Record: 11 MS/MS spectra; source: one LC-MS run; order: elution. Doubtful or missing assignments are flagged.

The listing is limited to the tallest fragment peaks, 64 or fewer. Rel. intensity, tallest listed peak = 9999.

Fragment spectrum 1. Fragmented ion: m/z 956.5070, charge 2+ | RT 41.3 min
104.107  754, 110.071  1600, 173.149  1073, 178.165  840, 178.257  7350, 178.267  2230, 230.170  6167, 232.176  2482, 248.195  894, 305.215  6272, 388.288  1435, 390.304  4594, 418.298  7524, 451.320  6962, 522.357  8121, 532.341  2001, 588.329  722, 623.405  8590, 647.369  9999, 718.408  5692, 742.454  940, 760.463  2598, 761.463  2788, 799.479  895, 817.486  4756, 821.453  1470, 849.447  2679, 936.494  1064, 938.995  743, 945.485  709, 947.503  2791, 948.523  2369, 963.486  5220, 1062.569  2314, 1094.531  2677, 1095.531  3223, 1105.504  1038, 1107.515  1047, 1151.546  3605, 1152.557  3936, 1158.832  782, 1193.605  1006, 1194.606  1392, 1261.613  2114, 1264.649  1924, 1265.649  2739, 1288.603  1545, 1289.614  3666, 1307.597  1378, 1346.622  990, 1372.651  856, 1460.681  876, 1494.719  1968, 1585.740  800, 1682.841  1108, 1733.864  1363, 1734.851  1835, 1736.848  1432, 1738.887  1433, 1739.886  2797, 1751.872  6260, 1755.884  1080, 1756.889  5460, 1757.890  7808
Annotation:
451.320 y1
522.357 y2
623.405 y3
760.463 y4
817.486 y5
948.523 y6
1062.569 y7
1193.605 y8
1264.649 y9
418.298 b1
532.341 b2
647.369 b3
718.408 b4
849.447 b5
963.486 b6
1094.531 b7
1151.546 b8
1288.603 b9
1460.681 b11
742.454 y4-H2O
799.479 y5-H2O
945.485 b6-H2O
390.304 a1
821.453 a5
947.503 parent-NH3++
110.071 immonium H
305.215 tag ion
761.463 y4 13C
1095.531 b7 13C
1152.557 b8 13C
1194.606 y8 13C
1265.649 y9 13C
1289.614 b9 13C
Rank 1: [TMTpro]-INDAMNMGHTAK[TMTpro] isolated at M+1
Estimated probability: 0.99
Could also be: n/a
Formula: C68[13C]14H137N19[15N]4O24S2; Calculated mass: 1909.9999 Da; Intensity explained: 64%; Cleavages seen: 11 of 11; Organism: Mus musculus; Order taken from the database: none

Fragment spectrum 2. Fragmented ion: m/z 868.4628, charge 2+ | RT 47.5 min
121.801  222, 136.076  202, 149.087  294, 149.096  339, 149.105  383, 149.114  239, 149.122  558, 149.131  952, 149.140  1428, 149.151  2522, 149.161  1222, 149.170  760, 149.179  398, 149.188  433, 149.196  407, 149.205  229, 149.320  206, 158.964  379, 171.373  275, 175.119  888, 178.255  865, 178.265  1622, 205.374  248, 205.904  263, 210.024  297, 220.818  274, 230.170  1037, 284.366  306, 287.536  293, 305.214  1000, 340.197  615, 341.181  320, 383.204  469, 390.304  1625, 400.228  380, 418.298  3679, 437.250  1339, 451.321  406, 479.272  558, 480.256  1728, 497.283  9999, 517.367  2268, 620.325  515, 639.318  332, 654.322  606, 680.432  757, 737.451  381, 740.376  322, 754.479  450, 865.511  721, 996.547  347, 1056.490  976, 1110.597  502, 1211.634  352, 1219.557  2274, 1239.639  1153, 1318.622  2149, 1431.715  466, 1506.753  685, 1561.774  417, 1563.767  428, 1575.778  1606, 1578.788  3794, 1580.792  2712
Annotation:
175.119 y1
400.228 y4
497.283 y5
740.376 y7
1056.490 y10
1219.557 y11
1318.622 y12
418.298 b1
517.367 b2
680.432 b3
737.451 b4
865.511 b5
996.547 b6
1110.597 b7
1239.639 b8
383.204 y4-NH3
480.256 y5-NH3
390.304 a1
1211.634 a8
136.076 immonium Y
305.214 tag ion
Rank 1: [TMTpro]-LVYGQMNEPPGAR
Estimated probability: 0.99
Could also be: n/a
Formula: C70[13C]7H123N19[15N]2O22S; Calculated mass: 1734.9048 Da; Intensity explained: 50%; Cleavages seen: 10 of 12; Organism: Mus musculus; Specificity: one end was not made by the enzyme; Order taken from the database: P10-A12

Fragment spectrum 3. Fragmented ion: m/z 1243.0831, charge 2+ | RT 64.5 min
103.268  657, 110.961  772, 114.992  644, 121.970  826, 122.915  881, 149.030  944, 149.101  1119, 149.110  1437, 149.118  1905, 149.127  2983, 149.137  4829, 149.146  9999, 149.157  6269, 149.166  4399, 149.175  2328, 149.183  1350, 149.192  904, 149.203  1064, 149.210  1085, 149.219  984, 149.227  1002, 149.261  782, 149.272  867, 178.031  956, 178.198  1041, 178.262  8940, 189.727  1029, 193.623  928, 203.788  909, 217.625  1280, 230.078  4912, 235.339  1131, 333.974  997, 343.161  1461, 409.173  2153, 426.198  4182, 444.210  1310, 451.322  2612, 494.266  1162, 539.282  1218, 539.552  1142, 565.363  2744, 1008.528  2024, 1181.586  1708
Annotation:
451.322 y1
565.363 y2
1008.528 y6
230.078 b2
343.161 b3
444.210 b4
426.198 b4-H2O
539.282 b5-H2O
Rank 1: DNLTLWTSDMQGDGEEQNK[TMTpro]
Estimated probability: 0.90
Could also be: n/a
Formula: C97[13C]7H162N26[15N]2O40S; Calculated mass: 2484.1399 Da; Intensity explained: 22%; Cleavages seen: 6 of 18; Organism: Mus musculus; Order taken from the database: D1-N2, L5-D13, G14-Q17

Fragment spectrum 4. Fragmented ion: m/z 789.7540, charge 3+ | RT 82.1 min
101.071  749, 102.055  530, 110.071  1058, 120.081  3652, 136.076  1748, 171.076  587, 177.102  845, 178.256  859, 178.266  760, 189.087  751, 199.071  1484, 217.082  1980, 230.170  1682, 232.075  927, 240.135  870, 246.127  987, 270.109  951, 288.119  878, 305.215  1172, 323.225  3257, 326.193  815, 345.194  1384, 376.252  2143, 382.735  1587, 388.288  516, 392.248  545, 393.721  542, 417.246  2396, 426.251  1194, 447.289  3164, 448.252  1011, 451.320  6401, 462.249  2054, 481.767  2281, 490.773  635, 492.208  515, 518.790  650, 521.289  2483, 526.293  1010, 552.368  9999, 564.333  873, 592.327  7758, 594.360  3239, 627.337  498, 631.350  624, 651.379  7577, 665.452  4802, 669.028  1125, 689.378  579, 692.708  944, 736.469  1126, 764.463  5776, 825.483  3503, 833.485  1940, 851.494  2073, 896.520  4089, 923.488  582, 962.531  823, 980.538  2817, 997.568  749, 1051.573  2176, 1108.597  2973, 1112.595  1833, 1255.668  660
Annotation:
451.320 y1
552.368 y2
665.452 y3
825.483 y4
896.520 y5
997.568 y6
1112.595 y7
376.252 b1
447.289 b2
594.360 b3
651.379 b4
764.463 b5
851.494 b6
980.538 b7
1051.573 b8
1108.597 b9
1255.668 b10
490.773 y6-NH3++
833.485 b6-H2O
962.531 b7-H2O
736.469 a5
189.087 internal-SE-CO
199.071 internal-SE-H2O
217.082 internal-SE
232.075 internal-AC[Carbamidomethyl]
270.109 internal-SEA-H2O
288.119 internal-SEA
102.055 immonium E
120.081 immonium F
305.215 tag ion
Rank 1: [TMTpro]-AAFGLSEAGFN[Deamidated]TAC[Carbamidomethyl]LTK[TMTpro]
Estimated probability: 0.98
Could also be: n/a
Formula: C93[13C]14H169N21[15N]4O32S; Calculated mass: 2366.2437 Da; Intensity explained: 64%; Cleavages seen: 16 of 16; Organism: Mus musculus; Order taken from the database: none

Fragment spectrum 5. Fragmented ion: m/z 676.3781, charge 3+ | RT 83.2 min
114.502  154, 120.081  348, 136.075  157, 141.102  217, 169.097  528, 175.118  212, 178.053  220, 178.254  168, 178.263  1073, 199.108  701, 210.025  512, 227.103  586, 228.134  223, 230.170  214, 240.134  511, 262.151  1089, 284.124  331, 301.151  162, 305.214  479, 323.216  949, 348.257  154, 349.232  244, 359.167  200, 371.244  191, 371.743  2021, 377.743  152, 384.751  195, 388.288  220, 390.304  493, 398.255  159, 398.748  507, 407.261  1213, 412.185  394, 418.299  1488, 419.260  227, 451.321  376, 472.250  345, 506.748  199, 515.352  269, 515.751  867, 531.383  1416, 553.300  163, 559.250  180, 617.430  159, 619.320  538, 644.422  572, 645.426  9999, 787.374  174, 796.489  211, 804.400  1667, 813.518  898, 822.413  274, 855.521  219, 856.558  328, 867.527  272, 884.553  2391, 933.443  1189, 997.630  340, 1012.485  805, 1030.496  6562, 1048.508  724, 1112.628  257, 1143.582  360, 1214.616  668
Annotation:
175.118 y1
262.151 y2
359.167 y3
472.250 y4
619.320 y5
804.400 y7
933.443 y8
1030.496 y9
515.751 y9++
1143.582 y10
1214.616 y11
418.299 b1
531.383 b2
645.426 b3
813.518 b5
884.553 b6
997.630 b7
787.374 y7-NH3
1012.485 y9-H2O
506.748 y9-H2O++
796.489 b5-NH3
867.527 b6-NH3
390.304 a1
617.430 a3
856.558 a6
141.102 internal-PA-CO
169.097 internal-PA
199.108 internal-PE-CO
227.103 internal-PE
228.134 internal-LN
240.134 internal-PAA
284.124 internal-PEG
412.185 internal-PEGQ
559.250 internal-PEGQF
120.081 immonium F
305.214 tag ion
Rank 1: [TMTpro]-ILNPAAIPEGQFID[Dehydrated]SR
Estimated probability: 0.90
Could also be: n/a
Formula: C86[13C]7H148N22[15N]2O26; Calculated mass: 2026.1172 Da; Intensity explained: 76%; Cleavages seen: 13 of 15; Order taken from the database: P4-A5, G10-Q11

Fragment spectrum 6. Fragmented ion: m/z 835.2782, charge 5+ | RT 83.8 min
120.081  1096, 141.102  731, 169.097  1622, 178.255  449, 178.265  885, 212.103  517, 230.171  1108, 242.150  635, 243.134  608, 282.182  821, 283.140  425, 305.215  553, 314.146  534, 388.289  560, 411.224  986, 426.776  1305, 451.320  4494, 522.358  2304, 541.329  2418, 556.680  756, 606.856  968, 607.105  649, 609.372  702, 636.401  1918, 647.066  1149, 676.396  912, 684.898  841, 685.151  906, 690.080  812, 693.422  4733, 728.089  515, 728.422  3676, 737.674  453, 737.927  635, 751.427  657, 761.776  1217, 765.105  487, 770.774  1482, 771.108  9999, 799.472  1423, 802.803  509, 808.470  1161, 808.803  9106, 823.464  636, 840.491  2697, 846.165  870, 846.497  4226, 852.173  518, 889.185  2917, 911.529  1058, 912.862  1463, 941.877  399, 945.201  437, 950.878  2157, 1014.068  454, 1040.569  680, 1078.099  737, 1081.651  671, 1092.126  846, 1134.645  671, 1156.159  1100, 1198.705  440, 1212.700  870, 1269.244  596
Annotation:
451.320 y1
522.358 y2
636.401 y3
693.422 y4
840.491 y5
911.529 y6
1040.569 y7
426.776 b2++
1081.651 b4
541.329 b4++
556.680 b7+++
609.372 b9+++
647.066 b10+++
690.080 b11+++
1092.126 b12++
728.422 b12+++
1156.159 b13++
771.108 b13+++
1212.700 b14++
808.803 b14+++
1269.244 b15++
846.497 b15+++
889.185 b16+++
912.862 b17+++
950.878 b18+++
676.396 y4-NH3
823.464 y5-NH3
141.102 internal-PA-CO
169.097 internal-PA
212.103 internal-NP
242.150 internal-QI
243.134 internal-LE
282.182 internal-PAL
283.140 internal-ANP
314.146 internal-QAN
411.224 internal-PALE
120.081 immonium F
305.215 tag ion
Rank 1: [TMTpro]-K[TMTpro]DQTPGK[TMTpro]GTLEDQIIQANPALEAFGNAK[TMTpro] isolated at M+1
Estimated probability: 0.95
Could also be: n/a
Formula: C160[13C]28H308N40[15N]8O56; Calculated mass: 4170.3431 Da; Intensity explained: 79%; Cleavages seen: 20 of 27; Organism: Mus musculus; Order taken from the database: K1-D2, Q3-T4, P5-K7, G8-T9, P19-L21

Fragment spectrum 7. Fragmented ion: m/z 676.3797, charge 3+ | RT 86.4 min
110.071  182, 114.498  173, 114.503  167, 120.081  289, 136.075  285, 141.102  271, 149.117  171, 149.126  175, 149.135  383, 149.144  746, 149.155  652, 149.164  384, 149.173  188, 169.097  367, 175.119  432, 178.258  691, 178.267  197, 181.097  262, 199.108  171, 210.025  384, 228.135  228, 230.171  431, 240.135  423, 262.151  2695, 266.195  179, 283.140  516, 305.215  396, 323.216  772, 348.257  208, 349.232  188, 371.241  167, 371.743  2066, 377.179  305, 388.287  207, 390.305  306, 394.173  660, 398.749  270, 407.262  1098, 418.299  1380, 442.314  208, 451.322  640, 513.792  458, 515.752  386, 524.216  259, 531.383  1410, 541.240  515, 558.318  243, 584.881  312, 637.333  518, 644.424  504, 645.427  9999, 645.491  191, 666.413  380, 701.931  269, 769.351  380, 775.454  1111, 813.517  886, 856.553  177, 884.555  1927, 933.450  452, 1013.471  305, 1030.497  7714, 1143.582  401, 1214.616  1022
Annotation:
175.119 y1
262.151 y2
377.179 y3
637.333 y5
933.450 y8
1030.497 y9
515.752 y9++
1143.582 y10
1214.616 y11
418.299 b1
531.383 b2
645.427 b3
813.517 b5
884.555 b6
1013.471 y9-NH3
390.305 a1
141.102 internal-PA-CO
169.097 internal-PA
228.135 internal-LN
240.135 internal-PAA
283.140 internal-NPA
394.173 internal-PE[Dehydrated]GQ
541.240 internal-PE[Dehydrated]GQF
120.081 immonium F
305.215 tag ion
Rank 1: [TMTpro]-ILNPAAIPE[Dehydrated]GQFIDSR
Estimated probability: 0.85
Could also be: n/a
Formula: C86[13C]7H148N22[15N]2O26; Calculated mass: 2026.1172 Da; Intensity explained: 68%; Cleavages seen: 11 of 15; Order taken from the database: P4-A5, E9-Q11, F12-I13

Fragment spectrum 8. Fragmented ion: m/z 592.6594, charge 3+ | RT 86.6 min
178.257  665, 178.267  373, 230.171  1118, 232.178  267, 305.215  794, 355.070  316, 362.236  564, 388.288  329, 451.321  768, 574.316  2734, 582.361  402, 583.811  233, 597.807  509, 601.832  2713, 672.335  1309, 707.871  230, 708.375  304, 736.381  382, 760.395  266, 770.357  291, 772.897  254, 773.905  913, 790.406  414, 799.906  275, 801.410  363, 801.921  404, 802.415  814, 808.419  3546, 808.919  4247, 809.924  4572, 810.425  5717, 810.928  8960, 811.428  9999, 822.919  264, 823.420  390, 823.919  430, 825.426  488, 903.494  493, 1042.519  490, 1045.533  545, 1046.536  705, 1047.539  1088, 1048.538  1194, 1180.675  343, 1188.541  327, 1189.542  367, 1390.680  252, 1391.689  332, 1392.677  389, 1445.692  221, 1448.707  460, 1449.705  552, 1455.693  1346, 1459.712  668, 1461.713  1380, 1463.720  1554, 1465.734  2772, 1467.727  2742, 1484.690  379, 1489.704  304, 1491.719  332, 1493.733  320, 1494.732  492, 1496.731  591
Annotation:
451.321 y1
582.361 y2
790.406 y4
903.494 y5
601.832 y7++
707.871 y9++
362.236 b1
574.316 b3
760.395 b4
305.215 tag ion
708.375 y9++ 13C
Rank 1: [TMTpro]-GPDWILGEMK[TMTpro] and a sodium ion in place of a proton (+21.982 Da), position not fixed by the fragments
Estimated probability: 0.40
Could also be: n/a

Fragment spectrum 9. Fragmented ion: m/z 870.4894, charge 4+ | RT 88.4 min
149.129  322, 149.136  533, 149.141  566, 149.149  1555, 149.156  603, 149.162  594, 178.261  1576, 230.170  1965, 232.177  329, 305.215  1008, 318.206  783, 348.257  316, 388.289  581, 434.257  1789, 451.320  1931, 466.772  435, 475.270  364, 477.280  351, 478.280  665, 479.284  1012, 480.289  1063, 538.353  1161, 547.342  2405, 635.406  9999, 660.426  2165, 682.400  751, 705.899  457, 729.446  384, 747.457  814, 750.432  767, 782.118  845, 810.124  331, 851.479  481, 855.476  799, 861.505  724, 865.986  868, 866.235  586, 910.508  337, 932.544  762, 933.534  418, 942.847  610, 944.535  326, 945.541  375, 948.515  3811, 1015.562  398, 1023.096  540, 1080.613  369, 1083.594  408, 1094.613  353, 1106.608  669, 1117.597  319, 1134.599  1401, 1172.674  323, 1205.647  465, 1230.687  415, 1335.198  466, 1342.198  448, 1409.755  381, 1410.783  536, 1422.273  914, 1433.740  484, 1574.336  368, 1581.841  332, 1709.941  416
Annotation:
451.320 y1
538.353 y2
635.406 y3
318.206 y3++
750.432 y4
851.479 y5
1023.096 y12++
682.400 y12+++
1080.613 y13++
1172.674 y15++
782.118 y15+++
1409.755 y20++
1015.562 y22+++
434.257 b1
547.342 b2
660.426 b3
747.457 b4
861.505 b5
932.544 b6
1134.599 b8
1205.647 b9
1433.740 b11
933.534 b12++
1422.273 b20++
948.515 b20+++
729.446 b4-H2O
1106.608 a8
865.986 parent-NH3++++
305.215 tag ion
866.235 parent-NH3++++ 13C
Rank 1: [TMTpro]-ELISNASDALDK[TMTpro]IRYESLTDPSK[TMTpro] isolated at M+1
Estimated probability: 0.99
Could also be: n/a
Formula: C134[13C]21H256N32[15N]6O50; Calculated mass: 3476.9184 Da; Intensity explained: 66%; Cleavages seen: 16 of 22; Organism: Mus musculus; Order taken from the database: S7-D8, I13-L18

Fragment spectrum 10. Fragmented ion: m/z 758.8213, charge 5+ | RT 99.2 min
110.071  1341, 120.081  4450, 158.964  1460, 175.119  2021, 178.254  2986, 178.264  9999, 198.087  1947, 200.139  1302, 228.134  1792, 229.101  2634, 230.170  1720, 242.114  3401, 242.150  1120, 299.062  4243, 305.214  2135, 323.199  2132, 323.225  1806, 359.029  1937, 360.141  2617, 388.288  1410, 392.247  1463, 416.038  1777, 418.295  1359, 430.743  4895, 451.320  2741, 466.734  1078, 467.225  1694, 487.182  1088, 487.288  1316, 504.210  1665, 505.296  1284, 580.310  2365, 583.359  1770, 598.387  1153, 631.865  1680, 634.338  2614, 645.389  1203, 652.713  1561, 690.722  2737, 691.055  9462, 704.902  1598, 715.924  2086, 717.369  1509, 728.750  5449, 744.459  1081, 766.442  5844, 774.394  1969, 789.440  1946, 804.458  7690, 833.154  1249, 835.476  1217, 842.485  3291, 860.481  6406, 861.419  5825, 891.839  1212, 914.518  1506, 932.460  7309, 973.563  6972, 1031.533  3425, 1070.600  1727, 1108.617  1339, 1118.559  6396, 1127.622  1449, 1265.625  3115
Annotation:
175.119 y1
467.225 y3
580.310 y4
717.369 y5
774.394 y6
861.419 y7
932.460 y8
466.734 y8++
1031.533 y9
1118.559 y10
1265.625 y11
505.296 b2
634.338 b3
583.359 b5++
704.902 b7++
652.713 b9+++
691.055 b10+++
728.750 b11+++
766.442 b12+++
804.458 b13+++
1070.600 b21+++
487.288 b2-H2O
200.139 internal-IN-CO
228.134 internal-IN
110.071 immonium H
120.081 immonium F
305.214 tag ion
Rank 1: [TMTpro]-AEEVK[TMTpro]QDK[TMTpro]DDIINIFSVASGHLYER isolated at M+1
Estimated probability: 0.98
Could also be: n/a
Formula: C150[13C]21H273N37[15N]6O52; Calculated mass: 3788.0566 Da; Intensity explained: 49%; Cleavages seen: 19 of 24; Organism: Mus musculus; Order taken from the database: A1-E2, V4-K5, Q6-D7, K8-D9, Y23-E24

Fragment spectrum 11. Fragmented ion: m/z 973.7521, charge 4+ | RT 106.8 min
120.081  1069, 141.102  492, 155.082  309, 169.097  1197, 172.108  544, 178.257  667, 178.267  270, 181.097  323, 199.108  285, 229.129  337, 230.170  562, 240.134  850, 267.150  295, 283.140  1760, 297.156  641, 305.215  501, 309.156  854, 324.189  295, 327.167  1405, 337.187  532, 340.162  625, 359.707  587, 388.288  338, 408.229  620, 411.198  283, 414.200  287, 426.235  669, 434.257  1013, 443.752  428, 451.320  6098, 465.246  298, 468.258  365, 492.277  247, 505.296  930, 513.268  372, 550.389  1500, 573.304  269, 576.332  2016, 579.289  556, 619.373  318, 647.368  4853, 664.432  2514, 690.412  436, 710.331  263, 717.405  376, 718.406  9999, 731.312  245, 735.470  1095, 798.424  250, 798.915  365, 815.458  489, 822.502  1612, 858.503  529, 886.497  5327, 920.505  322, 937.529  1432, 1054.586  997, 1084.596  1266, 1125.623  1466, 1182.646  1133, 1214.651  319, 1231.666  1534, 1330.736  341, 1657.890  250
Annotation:
451.320 y1
550.389 y2
664.432 y3
735.470 y4
822.502 y5
937.529 y6
1084.596 y7
1231.666 y8
1330.736 y9
434.257 b1
505.296 b2
576.332 b3
647.368 b4
718.406 b5
815.458 b6
886.497 b7
1054.586 b9
1125.623 b10
1182.646 b11
920.505 y6-NH3
619.373 a4
690.412 a5
858.503 a7
141.102 internal-AP-CO
155.082 internal-GP
169.097 internal-AP
181.097 internal-PT-H2O
199.108 internal-PT
240.134 internal-AAP
283.140 internal-PGQ
297.156 internal-PAAG
309.156 internal-PTQ-H2O
327.167 internal-PTQ
337.187 internal-APAP
340.162 internal-GPGQ
414.200 internal-SPTQ
426.235 internal-PTQV
465.246 internal-PAPAAG
573.304 internal-PTQVF
120.081 immonium F
305.215 tag ion
Rank 1: [TMTpro]-EAAAAPAPAAGPGQMSFTFASPTQVFFDSANVK[TMTpro]
Estimated probability: 0.99
Could also be: n/a
Formula: C164[13C]14H269N39[15N]4O52S; Calculated mass: 3890.9799 Da; Intensity explained: 87%; Cleavages seen: 19 of 32; Organism: Mus musculus; Specificity: one end was not made by the enzyme; Order taken from the database: P8-A9, P12-Q24

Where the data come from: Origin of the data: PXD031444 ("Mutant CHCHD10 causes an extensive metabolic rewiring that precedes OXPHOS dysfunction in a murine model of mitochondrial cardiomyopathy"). Sample: Mus musculus. Sample details: material: heart. The digest was prepared with trypsin. Spectra were acquired by HCD fragmentation; the instrument was Orbitrap Fusion Lumos.